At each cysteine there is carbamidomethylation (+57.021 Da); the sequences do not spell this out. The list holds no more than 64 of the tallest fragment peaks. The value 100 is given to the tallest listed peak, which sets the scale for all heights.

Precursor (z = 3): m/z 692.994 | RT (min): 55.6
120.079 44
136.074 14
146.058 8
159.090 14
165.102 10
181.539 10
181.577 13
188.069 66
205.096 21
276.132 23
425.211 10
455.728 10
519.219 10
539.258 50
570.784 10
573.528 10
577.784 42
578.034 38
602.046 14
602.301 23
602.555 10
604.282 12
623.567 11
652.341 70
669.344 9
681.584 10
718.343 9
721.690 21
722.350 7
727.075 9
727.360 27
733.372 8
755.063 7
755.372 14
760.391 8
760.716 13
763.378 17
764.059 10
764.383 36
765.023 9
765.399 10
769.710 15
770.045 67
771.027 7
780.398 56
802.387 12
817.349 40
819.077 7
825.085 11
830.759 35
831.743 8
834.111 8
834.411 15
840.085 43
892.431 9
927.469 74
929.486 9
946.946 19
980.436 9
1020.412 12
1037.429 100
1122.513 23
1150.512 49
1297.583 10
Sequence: NAGDRSTDYGIFQINSRY
Probability: 0.90
Not ruled out: none
Mods: none | Elemental formula: C89H133N27O31 | Bond coverage: 7 of 17 | Protein: Lysozyme C (LYZ, P61626) | Location: 64-81 | Protein's organism: Homo sapiens | Precursor neutral mass: 2075.960 Da | Order not fixed by the main ion series: N1-D8, Y9-G10, S16-Y18
Peak annotations:
425.211	y3
539.258	y4
652.341	y5
780.398	y6
927.469	y7
817.349	b8
1037.429	b10
519.219	b10++
1150.512	b11
1297.583	b12
763.378	y6-NH3
455.728	y7-NH3++
1020.412	b10-NH3
1122.513	a11
276.132	internal-FQ
120.079	F immonium
136.074	Y immonium

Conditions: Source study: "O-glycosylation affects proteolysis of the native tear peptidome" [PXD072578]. Sample: Homo sapiens. Sample details: material: tear fluid; extract: endogenous peptides (10 kDa filtrate). Proteolytic digestion was not part of the sample preparation. The peptide ions were fragmented by HCD; the mass spectrometer was Orbitrap Eclipse.